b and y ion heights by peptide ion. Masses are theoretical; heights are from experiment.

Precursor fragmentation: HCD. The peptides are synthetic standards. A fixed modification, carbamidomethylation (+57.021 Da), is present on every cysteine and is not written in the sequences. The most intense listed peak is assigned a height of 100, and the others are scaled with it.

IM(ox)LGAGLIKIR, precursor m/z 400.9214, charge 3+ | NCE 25
| 175.119 | 5 | = y1
| 208.653 | 1 | = y3^2
| 261.127 | 21 | = b2
| 265.195 | 4 | = y4^2
| 288.203 | 7 | = y2
| 321.737 | 2 | = y5^2
| 350.247 | 7 | = y6^2
| 374.211 | 2 | = b3
| 385.766 | 9 | = y7^2
| 414.277 | 42 | = y8^2
| 416.298 | 21 | = y3
| 431.232 | 1 | = b4
| 470.819 | 100 | = y9^2
| 502.269 | 1 | = b5
| 529.382 | 17 | = y4
| 544.336 | 65 | = y10^2
| 559.291 | 5 | = b6
| 642.466 | 3 | = y5
| 672.375 | 3 | = b7
| 699.488 | 11 | = y6
| 770.525 | 6 | = y7
| 827.546 | 19 | = y8
| 913.554 | 1 | = b9
| 940.630 | 1 | = y9

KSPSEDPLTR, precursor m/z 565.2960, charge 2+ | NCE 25
| 175.119 | 5 | = y1
| 216.134 | 40 | = b2
| 313.187 | 1 | = b3
| 409.206 | 2 | = y7^2
| 457.733 | 100 | = y8^2
| 486.303 | 75 | = y4
| 501.249 | 53 | = y9^2
| 529.262 | 3 | = b5
| 601.330 | 7 | = y5
| 644.289 | 47 | = b6
| 730.373 | 4 | = y6
| 817.405 | 7 | = y7
| 914.458 | 69 | = y8
| 955.473 | 2 | = b9
| 1001.490 | 37 | = y9

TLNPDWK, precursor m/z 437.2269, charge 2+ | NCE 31
| 147.113 | 15 | = y1
| 215.139 | 54 | = b2
| 273.140 | 3 | = y4^2
| 329.182 | 8 | = b3
| 333.192 | 97 | = y2
| 448.219 | 18 | = y3
| 545.272 | 75 | = y4
| 659.315 | 100 | = y5
| 772.399 | 7 | = y6

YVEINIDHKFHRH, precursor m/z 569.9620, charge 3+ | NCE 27
| 156.077 | 3 | = y1
| 263.139 | 17 | = b2
| 392.182 | 6 | = b3
| 431.233 | 7 | = y6^2
| 545.289 | 3 | = y8^2
| 602.310 | 9 | = y9^2
| 658.852 | 19 | = y10^2
| 723.373 | 100 | = y11^2
| 772.908 | 15 | = y12^2

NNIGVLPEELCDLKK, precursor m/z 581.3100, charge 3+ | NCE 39
| 147.113 | 34 | = y1
| 229.093 | 100 | = b2
| 275.208 | 21 | = y2
| 342.177 | 19 | = b3
| 388.292 | 22 | = y3
| 399.199 | 5 | = b4
| 453.242 | 5 | = y7^2
| 498.267 | 4 | = b5
| 503.319 | 15 | = y4
| 517.763 | 2 | = y8^2
| 566.289 | 83 | = y9^2
| 622.831 | 11 | = y10^2
| 663.349 | 31 | = y5
| 776.433 | 26 | = y6
| 798.409 | 2 | = b14^2
| 905.476 | 35 | = y7
| 1034.519 | 33 | = y8
| 1131.571 | 77 | = y9
| 1244.656 | 5 | = y10

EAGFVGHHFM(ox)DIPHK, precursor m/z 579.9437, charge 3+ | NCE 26
| 147.113 | 24 | = y1
| 201.087 | 19 | = b2
| 258.108 | 8 | = b3
| 284.172 | 9 | = y2
| 381.224 | 29 | = y3
| 405.177 | 6 | = b4
| 452.223 | 8 | = y7^2
| 494.309 | 15 | = y4
| 504.245 | 3 | = b5
| 520.753 | 16 | = y8^2
| 561.267 | 2 | = b6
| 589.282 | 18 | = y9^2
| 617.793 | 100 | = y10^2
| 622.761 | 3 | = b11^2
| 667.327 | 79 | = y11^2
| 698.326 | 4 | = b7
| 740.861 | 14 | = y12^2
| 756.371 | 9 | = y6
| 769.372 | 78 | = y13^2
| 796.359 | 16 | = b14^2
| 804.891 | 11 | = y14^2
| 903.439 | 6 | = y7
| 1040.498 | 5 | = y8

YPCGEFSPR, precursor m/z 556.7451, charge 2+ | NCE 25
| 175.119 | 1 | = y1
| 261.123 | 7 | = b2
| 272.172 | 3 | = y2
| 359.204 | 3 | = y3
| 421.154 | 6 | = b3
| 426.687 | 15 | = y7^2
| 475.213 | 100 | = y8^2
| 478.175 | 1 | = b4
| 506.272 | 6 | = y4
| 607.218 | 2 | = b5
| 635.315 | 2 | = y5
| 692.336 | 17 | = y6
| 841.319 | 1 | = b7
| 852.367 | 24 | = y7
| 949.420 | 7 | = y8

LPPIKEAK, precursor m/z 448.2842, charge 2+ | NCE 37
| 147.113 | 9 | = y1
| 211.144 | 23 | = b2
| 218.150 | 21 | = y2
| 308.197 | 3 | = b3
| 343.216 | 23 | = y6^2
| 347.193 | 15 | = y3
| 391.742 | 42 | = y7^2
| 475.287 | 28 | = y4
| 588.372 | 12 | = y5
| 685.424 | 100 | = y6
| 782.477 | 14 | = y7

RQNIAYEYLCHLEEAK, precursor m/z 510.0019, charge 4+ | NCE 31
| 147.113 | 15 | = y1
| 200.109 | 1 | = b3^2
| 218.150 | 18 | = y2
| 256.651 | 10 | = b4^2
| 285.167 | 10 | = b2
| 292.169 | 4 | = b5^2
| 347.193 | 5 | = y3
| 363.693 | 2 | = y6^2
| 399.210 | 100 | = b3
| 443.708 | 15 | = y7^2
| 476.235 | 9 | = y4
| 485.559 | 1 | = y11^3
| 500.250 | 12 | = y8^2
| 509.238 | 2 | = y12^3
| 512.294 | 62 | = b4
| 581.782 | 38 | = y9^2
| 583.331 | 44 | = b5
| 589.319 | 10 | = y5
| 646.303 | 17 | = y10^2
| 726.378 | 19 | = y6
| 727.835 | 35 | = y11^2
| 746.394 | 7 | = b6
| 763.353 | 11 | = y12^2
| 875.437 | 2 | = b7
| 886.409 | 37 | = y7
| 999.493 | 19 | = y8
| 1162.556 | 15 | = y9
| 1291.599 | 4 | = y10